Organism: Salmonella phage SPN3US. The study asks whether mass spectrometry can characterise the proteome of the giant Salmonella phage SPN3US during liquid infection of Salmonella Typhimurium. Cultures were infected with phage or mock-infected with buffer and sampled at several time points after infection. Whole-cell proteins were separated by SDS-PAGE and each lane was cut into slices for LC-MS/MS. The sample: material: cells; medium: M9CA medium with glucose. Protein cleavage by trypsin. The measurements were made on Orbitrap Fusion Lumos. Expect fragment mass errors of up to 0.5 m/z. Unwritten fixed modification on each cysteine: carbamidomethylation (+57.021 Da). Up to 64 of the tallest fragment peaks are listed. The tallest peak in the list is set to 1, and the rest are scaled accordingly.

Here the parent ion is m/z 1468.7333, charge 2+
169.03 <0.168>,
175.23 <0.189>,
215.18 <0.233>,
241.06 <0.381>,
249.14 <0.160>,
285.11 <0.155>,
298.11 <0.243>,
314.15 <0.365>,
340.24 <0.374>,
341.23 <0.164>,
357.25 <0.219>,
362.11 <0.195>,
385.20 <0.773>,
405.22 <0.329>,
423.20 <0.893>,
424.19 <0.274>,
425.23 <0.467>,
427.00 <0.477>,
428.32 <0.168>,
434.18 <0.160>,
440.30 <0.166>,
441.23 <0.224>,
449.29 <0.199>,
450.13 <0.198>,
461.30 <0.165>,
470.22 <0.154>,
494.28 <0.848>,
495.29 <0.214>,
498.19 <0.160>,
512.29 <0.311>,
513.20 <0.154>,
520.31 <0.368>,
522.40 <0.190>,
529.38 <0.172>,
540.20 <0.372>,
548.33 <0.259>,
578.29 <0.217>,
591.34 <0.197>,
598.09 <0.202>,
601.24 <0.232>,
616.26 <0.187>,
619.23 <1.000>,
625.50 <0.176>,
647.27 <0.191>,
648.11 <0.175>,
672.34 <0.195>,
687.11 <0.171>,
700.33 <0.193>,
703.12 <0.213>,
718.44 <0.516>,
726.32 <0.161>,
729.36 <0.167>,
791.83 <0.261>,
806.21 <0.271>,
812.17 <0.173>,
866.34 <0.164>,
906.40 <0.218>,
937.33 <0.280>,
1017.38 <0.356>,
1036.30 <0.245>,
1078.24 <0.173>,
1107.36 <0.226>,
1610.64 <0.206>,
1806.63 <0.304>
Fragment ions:
* 175.23 = y1
* 215.18 = b2
* 314.15 = b3
* 357.25 = a4
* 385.20 = b4
* 425.23 = y3
* 520.31 = a5
* 540.20 = y4
* 548.33 = b5
* 591.34 = a6
* 601.24 = b6-H2O
* 619.23 = b6
* 700.33 = b7-H2O
* 703.12 = y5
* 718.44 = b7
* 806.21 = y14 2+
* 866.34 = y6
* 937.33 = y7
* 1017.38 = b10
* 1036.30 = y8
* 1107.36 = y9
* 1610.64 = y14
* 1806.63 = y16
Possible sequences:
* DVVAYAVQNGIPVPTFSAAVAYYDSYR (confidence 99%)
PTMs: none
Calculated monoisotopic mass: 2935.4392 Da
Mass error: +4.4 ppm
Explained intensity: 43%
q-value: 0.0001
Order not fixed by the main ion series: D1-V2, Q8-G10, P12-V13, P14-A18, S25-Y26